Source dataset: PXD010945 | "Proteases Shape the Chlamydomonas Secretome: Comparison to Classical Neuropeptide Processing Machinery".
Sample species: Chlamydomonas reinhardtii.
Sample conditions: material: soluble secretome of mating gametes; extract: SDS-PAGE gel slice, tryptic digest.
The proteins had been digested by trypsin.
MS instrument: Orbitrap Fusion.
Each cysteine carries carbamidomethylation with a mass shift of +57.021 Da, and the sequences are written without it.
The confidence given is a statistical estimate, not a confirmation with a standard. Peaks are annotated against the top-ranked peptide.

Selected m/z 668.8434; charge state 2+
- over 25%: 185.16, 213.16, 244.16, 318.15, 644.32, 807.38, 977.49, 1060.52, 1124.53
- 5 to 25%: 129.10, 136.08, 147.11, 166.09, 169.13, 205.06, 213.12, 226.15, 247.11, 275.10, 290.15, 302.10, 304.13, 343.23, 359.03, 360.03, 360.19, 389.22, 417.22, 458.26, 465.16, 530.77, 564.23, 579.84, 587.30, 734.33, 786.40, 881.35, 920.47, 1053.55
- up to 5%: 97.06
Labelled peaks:
y1: 147.11
y2: 244.16
y3: 343.23
y4: 458.26
y5: 587.30
y6: 644.32
y7: 807.38
y8: 920.47
y9: 977.49
y10: 1124.53
b2: 213.16
b3: 360.19
b4: 417.22
y1-H2O: 129.10
y2-H2O: 226.15
y10-CH4SO: 1060.52
a2: 185.16
a4: 389.22
int M[+15.9949]G: 205.06
int VM[+15.9949]: 247.11
int GED: 302.10
int VM[+15.9949]G: 304.13
int M[+15.9949]GL: 318.15
int YGED: 465.16
imm. Y: 136.08
Best hit: IVM[+15.9949]GLYGEDVPK
Probability: 99%
Mods: oxidation on M3
Formula: C60H97N13O19S
Calculated monoisotopic mass: 1335.6744 Da
Precursor mass error: -1.6 ppm
Intensity explained: 85%
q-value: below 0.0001
Neutral mass: 1335.672 Da
Residues the ladder does not order: I1-V2